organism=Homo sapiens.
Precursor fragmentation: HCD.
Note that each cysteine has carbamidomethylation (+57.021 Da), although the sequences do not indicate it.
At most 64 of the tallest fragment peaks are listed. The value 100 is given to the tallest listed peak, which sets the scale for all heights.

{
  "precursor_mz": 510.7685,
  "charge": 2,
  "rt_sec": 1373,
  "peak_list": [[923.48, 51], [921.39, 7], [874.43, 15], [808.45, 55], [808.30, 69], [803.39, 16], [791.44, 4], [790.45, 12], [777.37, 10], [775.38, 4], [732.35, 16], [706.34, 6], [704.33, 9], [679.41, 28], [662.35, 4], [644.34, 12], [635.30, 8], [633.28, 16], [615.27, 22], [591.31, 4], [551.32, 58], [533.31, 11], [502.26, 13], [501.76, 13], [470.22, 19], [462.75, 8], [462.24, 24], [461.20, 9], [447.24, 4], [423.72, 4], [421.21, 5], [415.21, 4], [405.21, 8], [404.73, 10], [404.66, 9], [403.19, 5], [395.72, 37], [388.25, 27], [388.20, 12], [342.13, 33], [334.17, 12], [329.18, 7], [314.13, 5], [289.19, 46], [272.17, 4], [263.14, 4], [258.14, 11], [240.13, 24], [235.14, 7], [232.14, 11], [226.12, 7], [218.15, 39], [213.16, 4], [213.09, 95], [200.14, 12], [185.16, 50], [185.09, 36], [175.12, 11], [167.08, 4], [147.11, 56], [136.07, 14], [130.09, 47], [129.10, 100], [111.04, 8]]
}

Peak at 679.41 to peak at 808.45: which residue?
The gap comes to 129.04. The residue that fits is glutamate (E), residue mass 129.04.

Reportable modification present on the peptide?
The answer is no.

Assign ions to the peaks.
* 129.10 = y1-H2O
* 130.09 = y1-NH3
* 136.07 = immonium Y
* 147.11 = y1
* 185.09 = a2
* 200.14 = y2-H2O
* 213.09 = b2
* 218.15 = y2
* 235.14 = internal YV-CO
* 240.13 = internal EK-H2O
* 258.14 = internal EK
* 263.14 = internal YV
* 289.19 = y3
* 314.13 = a3
* 334.17 = internal YVA
* 342.13 = b3
* 388.25 = y4
* 395.72 = y7-H2O²⁺
* 403.19 = internal EKY-H2O
* 404.73 = y7²⁺
* 405.21 = internal YVAA
* 421.21 = internal EKY
* 462.24 = y8²⁺
* 470.22 = b4
* 501.76 = prec-H2O²⁺
* 502.26 = prec-H2O²⁺ iso1
* 551.32 = y5
* 615.27 = b5-H2O
* 633.28 = b5
* 679.41 = y6
* 732.35 = b6
* 803.39 = b7
* 808.45 = y7
* 874.43 = b8
* 923.48 = y8

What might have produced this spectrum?
PDEKYVAAK
Estimated confidence: almost certain, 99%